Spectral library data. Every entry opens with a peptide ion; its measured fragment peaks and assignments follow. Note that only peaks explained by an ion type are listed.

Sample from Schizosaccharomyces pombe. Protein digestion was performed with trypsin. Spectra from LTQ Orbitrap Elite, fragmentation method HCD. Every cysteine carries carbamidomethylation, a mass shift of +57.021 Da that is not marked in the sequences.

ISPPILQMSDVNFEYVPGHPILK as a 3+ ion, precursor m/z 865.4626
120.081 ... 15 [imm(F)]
129.103 ... 3 [y1-H2O]
136.075 ... 19 [imm(Y)]
173.129 ... 6 [a2]
201.123 ... 9 [b2]
260.197 ... 5 [y2]
262.119 ... 4 [int NF]
308.197 ... 6 [int PPI]
373.274 ... 2 [y3]
381.236 ... 19 [y7^2]
391.164 ... 5 [int NFE]
395.230 ... 4 [b4]
430.771 ... 4 [y8^2]
470.333 ... 13 [y4]
508.315 ... 4 [b5]
576.824 ... 4 [y10^2]
621.392 ... 6 [b6]
650.358 ... 5 [y11^2]
664.419 ... 4 [y6]
749.451 ... 4 [b7]
761.466 ... 100 [y7]
798.754 ... 48 [y21^3]
860.542 ... 13 [y8]
923.464 ... 2 [y16^2]
987.485 ... 4 [y17^2]
1023.600 ... 18 [y9]
1044.021 ... 6 [y18^2]
1149.109 ... 13 [y20^2]
1152.635 ... 11 [y10]
1197.621 ... 7 [y21^2]
1198.133 ... 14 [y21^2 M+1]
1299.716 ... 4 [y11]
Conf.: very high, 99%

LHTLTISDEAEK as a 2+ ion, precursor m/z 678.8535
129.102 ... 3 [y1-H2O]
147.112 ... 6 [y1]
223.155 ... 12 [a2]
239.114 ... 2 [int HT]
251.150 ... 81 [b2]
258.145 ... 2 [y2-H2O]
276.154 ... 4 [y2]
334.187 ... 4 [b3-H2O]
347.191 ... 4 [y3]
352.197 ... 18 [b3]
437.290 ... 2 [a4]
447.271 ... 4 [b4-H2O]
458.225 ... 1 [y4-H2O]
465.282 ... 5 [b4]
476.235 ... 6 [y4]
532.268 ... 1 [b10-H2O^2]
548.315 ... 3 [b5-H2O]
566.330 ... 4 [b5]
591.260 ... 2 [y5]
613.308 ... 11 [y11-H2O^2]
622.311 ... 26 [y11^2]
622.814 ... 26 [y11^2 M+1]
669.849 ... 76 [precursor-H2O^2]
670.350 ... 100 [precursor-H2O^2 M+1]
791.379 ... 8 [y7]
863.463 ... 2 [b8-H2O]
874.407 ... 1 [y8-H2O]
881.468 ... 3 [b8]
892.425 ... 19 [y8]
992.497 ... 2 [b9-H2O]
1005.508 ... 19 [y9]
1010.518 ... 1 [b9]
1011.524 ... 1 [b9 M+1]
1063.542 ... 2 [b10-H2O]
1081.542 ... 2 [b10]
1088.546 ... 10 [y10-H2O]
1106.556 ... 67 [y10]
1192.575 ... 1 [b11-H2O]
1210.600 ... 3 [b11]
Conf.: very high, 99%

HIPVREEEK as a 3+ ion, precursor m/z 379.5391
129.102 ... 15 [y1-H2O]
130.086 ... 13 [y1-NH3]
147.112 ... 17 [y1]
223.155 ... 66 [a2]
251.150 ... 51 [b2]
258.145 ... 10 [y2-H2O]
276.154 ... 14 [y2]
302.189 ... 4 [b5^2]
366.711 ... 2 [b6^2]
373.535 ... 3 [precursor-H2O^3]
405.196 ... 2 [y3]
431.232 ... 21 [b7^2]
434.730 ... 4 [y7-H2O^2]
443.734 ... 100 [y7^2]
495.754 ... 17 [b8^2]
500.276 ... 25 [y8^2]
534.239 ... 2 [y4]
611.315 ... 15 [int PVREE]
740.356 ... 26 [int PVREEE]
789.407 ... 1 [y6]
886.453 ... 3 [y7]
Conf.: very high, 99%

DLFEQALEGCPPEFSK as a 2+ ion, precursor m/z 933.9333
120.081 ... 11 [imm(F)]
129.102 ... 1 [y1-H2O]
147.113 ... 4 [y1]
200.103 ... 2 [int QA]
201.123 ... 9 [a2]
229.118 ... 15 [b2]
234.145 ... 13 [y2]
249.123 ... 2 [int FE-CO]
258.108 ... 4 [int EQ]
277.118 ... 12 [int FE]
300.154 ... 2 [int LEG]
311.135 ... 3 [int EQA-H2O]
329.144 ... 3 [int EQA]
376.186 ... 18 [b3]
381.213 ... 14 [y3]
405.178 ... 10 [int FEQ]
471.224 ... 3 [int PPEF]
476.215 ... 4 [int FEQA]
477.231 ... 3 [a4]
505.229 ... 15 [b4]
510.253 ... 2 [y4]
558.254 ... 3 [int PPEFS]
589.297 ... 4 [y5-H2O]
607.309 ... 9 [y5]
615.274 ... 2 [b5-H2O]
633.287 ... 11 [b5]
672.814 ... 3 [y12-H2O^2]
681.821 ... 5 [y12^2]
687.298 ... 4 [b6-NH3]
704.359 ... 100 [y6]
746.340 ... 2 [y13^2]
799.393 ... 4 [b7-H2O]
800.383 ... 2 [b7-NH3]
810.867 ... 2 [y14-H2O^2]
817.412 ... 19 [b7]
819.873 ... 3 [y14^2]
864.392 ... 15 [y7]
921.413 ... 70 [y8]
924.928 ... 3 [precursor-H2O^2]
928.430 ... 5 [b8-H2O]
946.448 ... 17 [b8]
1003.469 ... 6 [b9]
1032.444 ... 7 [y9-H2O]
1050.455 ... 60 [y9]
1145.485 ... 3 [b10-H2O]
1163.532 ... 66 [y10]
1216.556 ... 3 [y11-H2O]
1234.576 ... 40 [y11]
1345.600 ... 7 [y12-NH3]
1362.634 ... 23 [y12]
1491.677 ... 13 [y13]
Conf.: very high, 99%